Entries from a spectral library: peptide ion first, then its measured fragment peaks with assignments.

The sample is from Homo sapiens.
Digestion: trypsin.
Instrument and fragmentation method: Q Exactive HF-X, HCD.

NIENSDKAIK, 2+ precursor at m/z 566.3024
84.081/113(immonium K-NH3) 86.097/253(immonium L/I) 87.056/48(a(1)) 88.040/77(immonium D)
102.055/84(immonium E) 110.071/36 129.066/85 129.102/245(y(1)-H2O)
130.087/87(y(1)-NH3) 136.076/831 147.076/176 147.113/237(y(1))
155.117/68 175.071/152 175.119/150 183.113/91
200.139/999(a(2)) 220.673/53 223.106/55 228.134/252(b(2))
232.140/138 260.196/38(y(2)) 265.117/55 293.111/52
320.124/115 332.184/42 357.175/61(b(3)) 360.233/59
361.235/66 397.209/52 443.731/52(y(8)-H2O++) 477.740/80
478.239/154 478.741/453 509.278/57(y(9)++) 513.250/53
514.274/145 522.258/225 534.713/44 535.213/61
543.719/156 546.339/75 547.339/114 556.767/170
557.281/47 557.789/70(precursor-NH3++) 559.969/80 560.300/77
562.813/122 563.314/233 661.370/106 662.363/180
663.368/197 758.376/54 775.421/159(y(7)) 791.404/109
792.410/185 793.414/238 794.406/62 801.480/45
886.453/61(y(8)-H2O) 904.470/360(y(8)) 955.475/83 956.475/187
Match probability: 99%

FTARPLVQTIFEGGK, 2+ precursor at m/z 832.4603
120.081/520(immonium F) 127.087/64 129.102/672(y(1)-H2O) 130.065/154
130.086/177(y(1)-NH3) 136.076/214 141.102/100 147.113/336(y(1))
155.081/63 159.092/72 169.097/78 171.113/63
173.128/69 175.119/214 180.102/70 186.123/450(y(2)-H2O)
199.108/73 204.134/401(y(2)) 217.081/79 220.517/117
221.129/63(a(2)) 226.121/74 228.134/72(int(VQ)) 240.097/83
243.109/62 249.122/88(b(2)) 258.108/97 261.126/74
261.155/999(y(3)) 293.784/76 372.189/142(y(4)-H2O) 390.198/325(y(4))
457.269/95(b(8)++) 476.260/177(b(4)) 485.283/116 498.787/152(b(9)-H2O++)
507.788/134(b(9)++) 537.265/467(y(5)) 555.329/76(b(10)-H2O++) 650.357/63(y(6))
686.402/70(b(6)) 751.397/65(y(7)) 785.465/109(b(7)) 819.411/65
823.453/167(precursor-H2O++) 823.955/186(precursor-NH3++) 839.424/62 913.530/120(b(8))
956.450/124 1005.988/83 1014.572/180(b(9)) 1035.967/80
1036.444/69 1070.509/106 1099.664/101(a(10)) 1127.661/316(b(10))
1188.656/125(y(11)) 1246.731/84(a(11)) 1274.717/145(b(11)) 1375.772/74(a(12))
1403.762/245(b(12)) 1404.776/251(b(12) isotope) 1460.793/118(b(13)) 1517.814/114(b(14))
Match probability: 99%

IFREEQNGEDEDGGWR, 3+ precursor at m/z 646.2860
136.075/75 147.113/192 159.091/136(immonium W) 172.071/80(int(NG))
175.119/395(y(1)) 187.070/113(int(GE)) 201.122/101 216.098/85
217.081/121(int(ED-CO)) 218.149/69 227.065/73(int(ED-H2O)) 229.117/96
233.164/286(a(2)) 245.076/204(int(ED)) 258.143/77 261.158/96(b(2))
276.155/70 284.086/78 346.687/89 361.194/94(y(2))
402.203/73(b(6)++) 417.257/100(b(3)) 418.219/133(y(3)) 451.266/79
475.241/953(y(4)) 476.720/243 479.264/192 487.734/105(b(8)++)
546.302/65(b(4)) 562.262/76(int(FREE)) 590.269/722(y(5)) 631.290/86
675.347/329(b(5)) 690.319/93 701.296/165(y(6)-H2O) 719.309/458(y(6))
787.336/70 803.402/370(b(6)) 815.375/560 816.320/106(y(7)-H2O)
820.418/88 830.326/74(y(14)-NH3++) 834.336/999(y(7)) 838.841/85(y(14)++)
861.398/85 889.435/71 895.361/71 903.860/87(y(15)-NH3++)
912.376/126(y(15)++) 917.445/175(b(7)) 945.376/90(y(8)-H2O) 952.429/80
962.478/68 963.363/208(y(8)) 974.473/173(b(8)) 975.450/90
1018.472/73 1020.404/243(y(9)) 1021.394/109 1086.476/67(b(9)-NH3)
1103.502/107(b(9)) 1134.435/70(y(10)) 1830.299/78 1830.959/114
Match probability: 99%